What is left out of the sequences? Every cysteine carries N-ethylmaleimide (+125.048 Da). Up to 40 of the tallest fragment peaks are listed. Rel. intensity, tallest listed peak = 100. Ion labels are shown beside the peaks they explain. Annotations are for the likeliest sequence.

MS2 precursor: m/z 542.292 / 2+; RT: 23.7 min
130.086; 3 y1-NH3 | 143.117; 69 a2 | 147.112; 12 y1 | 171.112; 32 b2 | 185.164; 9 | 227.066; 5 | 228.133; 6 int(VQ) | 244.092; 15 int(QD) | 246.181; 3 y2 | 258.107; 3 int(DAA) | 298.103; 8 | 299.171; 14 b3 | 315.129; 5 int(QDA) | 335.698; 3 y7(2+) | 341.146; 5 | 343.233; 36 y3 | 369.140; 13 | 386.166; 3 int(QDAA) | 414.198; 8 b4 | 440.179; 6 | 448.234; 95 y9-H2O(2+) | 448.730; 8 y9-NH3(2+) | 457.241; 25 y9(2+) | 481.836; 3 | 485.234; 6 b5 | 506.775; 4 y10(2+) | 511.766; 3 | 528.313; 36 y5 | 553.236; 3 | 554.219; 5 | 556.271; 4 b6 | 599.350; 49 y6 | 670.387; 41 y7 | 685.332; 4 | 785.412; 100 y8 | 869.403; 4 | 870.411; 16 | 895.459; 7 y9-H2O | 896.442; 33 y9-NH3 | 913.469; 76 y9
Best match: AVQDAAANPVK
Reliability: 99%
Alternatives: nothing close
Molecular formula: C46H78N14O16 | Monoisotopic mass: 1082.5720 Da | Share of listed intensity explained: 89% | Bond coverage: 9 of 10 | Measured neutral mass: 1082.569 Da | Stretches of unproven order: A7-N8

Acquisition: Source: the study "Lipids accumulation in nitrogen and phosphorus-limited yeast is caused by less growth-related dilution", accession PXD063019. Species in the dataset: Yarrowia lipolytica and Rhodotorula toruloides. Sample details: strain: IFO0880; material: cells; method: label-free data-dependent acquisition, Orbitrap Fusion Lumos. enzyme=trypsin. Fragmentation by HCD.